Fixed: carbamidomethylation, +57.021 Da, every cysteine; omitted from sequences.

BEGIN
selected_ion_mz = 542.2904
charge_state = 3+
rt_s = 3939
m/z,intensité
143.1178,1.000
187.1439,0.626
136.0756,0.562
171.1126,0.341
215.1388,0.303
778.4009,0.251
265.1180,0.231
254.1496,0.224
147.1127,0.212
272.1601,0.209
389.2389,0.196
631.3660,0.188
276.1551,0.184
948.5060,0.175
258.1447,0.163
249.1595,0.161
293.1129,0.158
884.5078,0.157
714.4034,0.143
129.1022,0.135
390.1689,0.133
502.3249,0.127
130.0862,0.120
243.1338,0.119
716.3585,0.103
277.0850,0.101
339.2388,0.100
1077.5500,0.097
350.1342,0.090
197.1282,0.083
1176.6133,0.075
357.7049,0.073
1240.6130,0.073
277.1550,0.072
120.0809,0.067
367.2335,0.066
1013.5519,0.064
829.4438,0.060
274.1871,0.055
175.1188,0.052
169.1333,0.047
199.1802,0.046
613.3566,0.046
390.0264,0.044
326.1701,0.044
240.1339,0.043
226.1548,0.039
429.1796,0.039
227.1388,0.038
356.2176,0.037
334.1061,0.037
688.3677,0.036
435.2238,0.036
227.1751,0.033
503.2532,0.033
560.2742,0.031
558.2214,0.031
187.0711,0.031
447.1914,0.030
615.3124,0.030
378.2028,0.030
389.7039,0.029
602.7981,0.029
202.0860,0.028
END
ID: GLTLYEGLM(+15.99)ELLEK
Estimated probability: 0.99
Not ruled out: none in contention
Mass error: +3.9 ppm
Share of listed intensity explained: 90%
Backbone bonds with an ion: 11 of 13
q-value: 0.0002
Observed mass: 1623.849 Da
Peak labels:
147.1127 y1 +K
276.1551 y2 +E
389.2389 y3 +L
502.3249 y4 +L
631.3660 y5 +E
778.4009 y6 +M(+15.99)
389.7039 y6++
948.5060 y8 +GL
1077.5500 y9 +E
1240.6130 y10 +Y
171.1126 b2 +GL
272.1601 b3 +T
129.1022 y1-H2O
130.0862 y1-NH3
258.1447 y2-H2O
613.3566 y5-H2O
714.4034 y6-CH4SO
357.7049 y6-CH4SO++
884.5078 y8-CH4SO
1013.5519 y9-CH4SO
1176.6133 y10-CH4SO
254.1496 b3-H2O
367.2335 b4-H2O
716.3585 b7-H2O
829.4438 b8-H2O
143.1178 a2
187.0711 int EG
187.1439 int LT-CO
197.1282 int LT-H2O
199.1802 int LL-CO
215.1388 int LT
227.1751 int LL
243.1338 int EL
249.1595 int LY-CO
265.1180 int YE-CO
277.0850 int M(+15.99)E
277.1550 int LY
293.1129 int YE
350.1342 int YEG
356.2176 int ELL
378.2028 int TLY
390.1689 int LM(+15.99)E
447.1914 int EGLM(+15.99)
503.2532 int LM(+15.99)EL
136.0756 imm. Y

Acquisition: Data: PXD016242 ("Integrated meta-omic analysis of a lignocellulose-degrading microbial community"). Conditions of this sample: organism: SEM1b microbial consortium (Ruminiclostridium thermocellum, Coprothermobacter proteolyticus, Methanothermobacter thermautotrophicus and others); material: cells from culture; medium: spruce cellulose medium; time: 23 h. Peptides were produced with trypsin as the protease. How were the spectra acquired? On Q Exactive, using HCD.